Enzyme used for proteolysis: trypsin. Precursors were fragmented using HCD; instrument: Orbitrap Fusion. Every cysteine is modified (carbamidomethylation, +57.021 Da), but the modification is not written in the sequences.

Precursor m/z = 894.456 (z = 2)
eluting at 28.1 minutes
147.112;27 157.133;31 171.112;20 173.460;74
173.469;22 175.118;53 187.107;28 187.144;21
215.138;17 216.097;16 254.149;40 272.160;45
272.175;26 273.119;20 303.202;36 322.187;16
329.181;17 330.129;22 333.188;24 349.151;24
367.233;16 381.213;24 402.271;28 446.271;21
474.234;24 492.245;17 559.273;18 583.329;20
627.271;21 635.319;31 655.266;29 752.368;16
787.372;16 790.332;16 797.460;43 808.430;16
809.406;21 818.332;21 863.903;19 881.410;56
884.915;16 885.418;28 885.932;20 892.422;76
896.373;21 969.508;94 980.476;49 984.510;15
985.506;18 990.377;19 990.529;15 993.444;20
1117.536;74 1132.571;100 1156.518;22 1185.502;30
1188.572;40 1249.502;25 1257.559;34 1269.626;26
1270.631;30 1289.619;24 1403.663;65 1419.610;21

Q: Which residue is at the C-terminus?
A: Arginine [R].

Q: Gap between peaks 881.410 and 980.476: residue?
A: The spacing comes out at 99.066. That corresponds to valine (V), residue mass 99.068.

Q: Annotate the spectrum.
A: 171.112 -> b2, 175.118 -> y1, 254.149 -> b3-H2O, 272.160 -> b3, 329.181 -> internal-TIN, 367.233 -> b4-H2O, 559.273 -> y9++, 752.368 -> y6, 808.430 -> b8, 809.406 -> y14++, 881.410 -> y7, 980.476 -> y8, 1117.536 -> y9, 1188.572 -> y10, 1289.619 -> y11, 1403.663 -> y12

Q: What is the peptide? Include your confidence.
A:
#1 GITINTAHVEYQTANR 0.99

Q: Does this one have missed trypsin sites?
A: There are none.

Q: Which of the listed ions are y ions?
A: y1, y6, y7, y8, y9, y10, y11, y12 and y14.

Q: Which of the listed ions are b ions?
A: b2, b3 and b8.

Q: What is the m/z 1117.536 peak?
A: m/z 1117.536 is identified as y9, representing the last 9 residues (HVEYQTANR), charge 1+.